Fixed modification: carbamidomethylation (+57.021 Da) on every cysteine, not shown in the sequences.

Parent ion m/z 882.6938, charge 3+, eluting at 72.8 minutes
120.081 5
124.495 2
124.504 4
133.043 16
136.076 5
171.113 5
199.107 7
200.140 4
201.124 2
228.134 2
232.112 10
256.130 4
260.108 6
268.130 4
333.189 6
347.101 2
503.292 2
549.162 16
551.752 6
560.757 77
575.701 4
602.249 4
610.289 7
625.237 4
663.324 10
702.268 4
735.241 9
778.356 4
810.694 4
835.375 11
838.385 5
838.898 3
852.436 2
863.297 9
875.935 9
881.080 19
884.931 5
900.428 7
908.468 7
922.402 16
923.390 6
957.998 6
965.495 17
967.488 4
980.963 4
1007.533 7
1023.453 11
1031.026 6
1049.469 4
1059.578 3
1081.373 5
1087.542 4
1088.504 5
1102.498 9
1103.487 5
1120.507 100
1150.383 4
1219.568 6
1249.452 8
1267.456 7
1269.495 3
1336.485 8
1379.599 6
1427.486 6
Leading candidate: SDCGEWQW[Dioxidation]SVCVPTSGDCGLGTR, 90%
Mods: dioxidation on W8; Theoretical neutral mass: 2645.0581 Da; Backbone bonds with an ion: 14 of 22; Organism: Rattus norvegicus; Order not shown by the fragments: S1-E5, S9-V10, G19-L20, G21-R23
Fragment assignments: imm. C(cam) 133.04, internal-GL 171.11, internal-PT 199.11, internal-GLG 228.13, internal-VC-CO 232.11, internal-VC 260.11, y3 333.19, internal-CGE 347.10, y5 503.29, b5 549.16, y11-H2O++ 551.75, y11++ 560.76, y12++ 610.29, y6 663.32, b6 735.24, y7 778.36, y8 835.38, b7 863.30, y9 922.40, y10 1023.45, y18++ 1049.47, b8 1081.37, y11-H2O 1102.50, y11-NH3 1103.49, y11 1120.51, b9-H2O 1150.38, y12 1219.57, b10-H2O 1249.45, b10 1267.46, y13 1379.60, b11 1427.49

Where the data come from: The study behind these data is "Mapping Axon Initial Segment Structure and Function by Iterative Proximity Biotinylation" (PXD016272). Species sampled: Rattus norvegicus. The proteins had been digested by trypsin. The spectra were recorded with HCD fragmentation.